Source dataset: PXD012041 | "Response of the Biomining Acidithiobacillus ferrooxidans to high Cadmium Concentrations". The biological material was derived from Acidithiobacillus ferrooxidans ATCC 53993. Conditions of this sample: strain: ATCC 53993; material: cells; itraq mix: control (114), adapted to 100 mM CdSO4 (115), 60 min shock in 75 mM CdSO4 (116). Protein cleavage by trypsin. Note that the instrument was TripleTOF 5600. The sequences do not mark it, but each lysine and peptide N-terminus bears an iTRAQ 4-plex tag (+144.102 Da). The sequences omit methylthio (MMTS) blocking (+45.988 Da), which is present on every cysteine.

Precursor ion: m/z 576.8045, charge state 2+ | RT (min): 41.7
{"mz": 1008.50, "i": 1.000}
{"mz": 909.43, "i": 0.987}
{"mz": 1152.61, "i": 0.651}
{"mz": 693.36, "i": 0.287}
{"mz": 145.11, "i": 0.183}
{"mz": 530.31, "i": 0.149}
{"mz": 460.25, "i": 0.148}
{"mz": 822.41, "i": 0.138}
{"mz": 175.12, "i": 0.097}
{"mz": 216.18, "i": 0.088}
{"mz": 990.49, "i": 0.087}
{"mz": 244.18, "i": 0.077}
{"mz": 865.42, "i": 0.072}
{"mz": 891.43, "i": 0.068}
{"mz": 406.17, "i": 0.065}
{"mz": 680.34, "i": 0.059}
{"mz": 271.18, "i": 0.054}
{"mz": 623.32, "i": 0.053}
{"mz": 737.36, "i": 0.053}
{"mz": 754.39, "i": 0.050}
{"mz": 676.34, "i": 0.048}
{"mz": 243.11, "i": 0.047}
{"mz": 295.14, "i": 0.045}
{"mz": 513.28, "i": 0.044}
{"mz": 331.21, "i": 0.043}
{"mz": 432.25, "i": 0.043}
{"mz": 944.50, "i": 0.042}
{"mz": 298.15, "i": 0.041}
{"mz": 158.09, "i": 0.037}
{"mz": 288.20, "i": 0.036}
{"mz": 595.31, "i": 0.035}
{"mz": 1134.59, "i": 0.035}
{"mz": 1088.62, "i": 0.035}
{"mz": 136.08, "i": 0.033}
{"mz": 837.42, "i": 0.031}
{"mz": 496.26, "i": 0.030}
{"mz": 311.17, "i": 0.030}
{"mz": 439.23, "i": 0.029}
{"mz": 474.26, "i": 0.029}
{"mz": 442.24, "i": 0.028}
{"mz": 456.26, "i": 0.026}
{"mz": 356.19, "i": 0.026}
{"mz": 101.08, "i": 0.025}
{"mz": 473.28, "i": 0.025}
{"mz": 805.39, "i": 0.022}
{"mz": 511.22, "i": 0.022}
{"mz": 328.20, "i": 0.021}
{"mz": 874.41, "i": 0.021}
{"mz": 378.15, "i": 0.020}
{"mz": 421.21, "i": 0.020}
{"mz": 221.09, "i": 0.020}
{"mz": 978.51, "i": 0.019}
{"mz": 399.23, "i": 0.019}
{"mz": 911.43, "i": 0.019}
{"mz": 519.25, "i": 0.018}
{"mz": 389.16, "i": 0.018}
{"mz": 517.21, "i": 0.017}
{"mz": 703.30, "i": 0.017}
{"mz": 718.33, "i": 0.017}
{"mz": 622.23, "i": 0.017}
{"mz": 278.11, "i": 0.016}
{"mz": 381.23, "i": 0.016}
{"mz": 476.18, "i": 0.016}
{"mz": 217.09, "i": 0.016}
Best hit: VSEYGGQLR
ID confidence: secure
Next best: none close
PTMs: only the fixed ones
Formula: C47[13C]3H81N14[15N]O16
Precursor error: -9.7 ppm
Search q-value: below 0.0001
Protein match: Small ribosomal subunit protein uS4 (rpsD, B5EM98)
Organism: Acidithiobacillus ferrooxidans
Peak identities: 136.08: immonium Y; 145.11: whole tag; 158.09: y(1)-NH3; 175.12: y(1); 216.18: a(1); 221.09: internal YG; 244.18: b(1); 271.18: y(2)-NH3; 278.11: internal YGG; 288.20: y(2); 331.21: b(2); 356.19: internal GGQL; 399.23: y(3)-NH3; 432.25: a(3); 442.24: b(3)-H2O; 456.26: y(4)-NH3; 460.25: b(3); 473.28: y(4); 513.28: y(5)-NH3; 530.31: y(5); 623.32: b(4); 676.34: y(6)-NH3; 680.34: b(5); 693.36: y(6); 737.36: b(6); 805.39: y(7)-NH3; 822.41: y(7); 865.42: b(7); 891.43: y(8)-H2O; 909.43: y(8); 978.51: b(8)